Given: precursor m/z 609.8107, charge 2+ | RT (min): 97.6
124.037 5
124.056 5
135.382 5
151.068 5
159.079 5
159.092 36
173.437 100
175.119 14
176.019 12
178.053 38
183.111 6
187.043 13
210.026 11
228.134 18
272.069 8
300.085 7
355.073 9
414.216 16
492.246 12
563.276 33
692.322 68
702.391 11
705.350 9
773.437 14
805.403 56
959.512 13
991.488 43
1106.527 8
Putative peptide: LNWLEAETSR, confident
Modified residues: none
Error: +2.3 ppm
Explained intensity: 51%
Cleavages seen: 6 of 9
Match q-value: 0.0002
Order not shown by the fragments: L1-N2, E7-S9
Fragment annotation: immonium W at 159.092, y1 at 175.119, b2 at 228.134, b3 at 414.216, y4 at 492.246, y5 at 563.276, y6 at 692.322, y7 at 805.403, y8 at 991.488

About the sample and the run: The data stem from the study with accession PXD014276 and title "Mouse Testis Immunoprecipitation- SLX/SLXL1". Species sampled: Mus musculus. Sample details: material: testis lysate; treatment: SLX/SLXL1 antibody immunoprecipitation. Proteolysis: trypsin. Ion dissociation was performed by HCD.